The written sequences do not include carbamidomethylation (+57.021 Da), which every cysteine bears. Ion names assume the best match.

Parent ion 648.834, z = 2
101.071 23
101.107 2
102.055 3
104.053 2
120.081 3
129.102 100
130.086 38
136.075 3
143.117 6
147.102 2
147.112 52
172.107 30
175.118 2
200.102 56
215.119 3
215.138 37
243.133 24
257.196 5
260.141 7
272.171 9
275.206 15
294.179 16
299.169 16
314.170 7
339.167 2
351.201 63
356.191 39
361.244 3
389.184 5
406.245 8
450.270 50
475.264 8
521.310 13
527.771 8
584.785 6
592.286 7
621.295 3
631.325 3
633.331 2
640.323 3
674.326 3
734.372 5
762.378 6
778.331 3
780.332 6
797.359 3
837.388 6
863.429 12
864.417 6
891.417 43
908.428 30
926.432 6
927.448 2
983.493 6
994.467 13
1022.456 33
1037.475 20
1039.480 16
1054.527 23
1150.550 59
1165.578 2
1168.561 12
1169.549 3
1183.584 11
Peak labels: {"101.107": "imm(K)", "102.055": "imm(E)", "104.053": "imm(M)", "129.102": "y(1)-H2O", "130.086": "y(1)-NH3", "136.075": "imm(Y)", "147.112": "y(1)", "215.138": "a(2)", "243.133": "b(2)", "257.196": "y(2)-H2O", "275.206": "y(2)", "314.170": "b(3)", "389.184": "internal EMK", "406.245": "y(3)", "527.771": "y(8)(2+)", "592.286": "y(9)(2+)", "633.331": "b(5)", "640.323": "precursor-NH3(2+)", "762.378": "b(6)", "891.417": "b(7)", "983.493": "y(7)", "994.467": "a(8)", "1022.456": "b(8)", "1054.527": "y(8)", "1150.550": "b(9)", "1183.584": "y(9)"}
Putative peptide: LEAYREEMKK
Certainty: 0.99
Runners-up: none in contention
PTMs: none
Chemical formula: C56H93N15O18S
Calculated monoisotopic mass: 1295.6544 Da
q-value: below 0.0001
Protein match: TFAM (MEDL_12468, A0A8S3QLQ9)
Measured neutral mass: 1295.653 Da
Stretches of unproven order: Y4-R5

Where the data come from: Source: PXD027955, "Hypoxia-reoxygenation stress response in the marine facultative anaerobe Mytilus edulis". The sample is from Mytilus edulis. Recorded for this sample: material: digestive gland mitochondria; extract: phosphoprotein enrichment; treatment: hypoxia-reoxygenation (10 min anoxia, 15 min reoxygenation). Proteolysis was carried out with trypsin. The experiment used Q Exactive as its mass spectrometer.